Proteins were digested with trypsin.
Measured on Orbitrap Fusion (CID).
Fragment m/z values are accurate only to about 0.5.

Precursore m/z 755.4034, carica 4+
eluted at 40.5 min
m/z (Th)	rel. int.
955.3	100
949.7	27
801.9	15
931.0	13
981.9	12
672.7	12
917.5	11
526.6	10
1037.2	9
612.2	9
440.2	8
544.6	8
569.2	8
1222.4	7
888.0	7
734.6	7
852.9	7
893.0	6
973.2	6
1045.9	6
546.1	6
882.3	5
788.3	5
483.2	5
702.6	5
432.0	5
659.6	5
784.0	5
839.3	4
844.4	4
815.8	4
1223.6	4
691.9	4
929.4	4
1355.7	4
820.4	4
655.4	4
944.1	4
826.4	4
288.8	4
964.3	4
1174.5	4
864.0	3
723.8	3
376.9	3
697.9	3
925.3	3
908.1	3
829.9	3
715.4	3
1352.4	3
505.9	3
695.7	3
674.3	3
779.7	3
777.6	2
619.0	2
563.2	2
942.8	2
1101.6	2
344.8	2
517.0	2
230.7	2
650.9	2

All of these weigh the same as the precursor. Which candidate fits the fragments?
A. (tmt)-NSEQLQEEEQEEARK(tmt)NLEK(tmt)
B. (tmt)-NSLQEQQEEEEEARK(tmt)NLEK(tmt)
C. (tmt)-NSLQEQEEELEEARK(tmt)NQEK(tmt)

Best fit: B
The matched b and y ions number 9 for A, 12 for B and 8 for C.

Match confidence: confident
Matched peaks: y(10)^2 852.9; y(12)^2 981.9; y(13)^2 1045.9; y(15)^2 1174.5; b(3) 544.6; b(4) 672.7; b(3)-18 526.6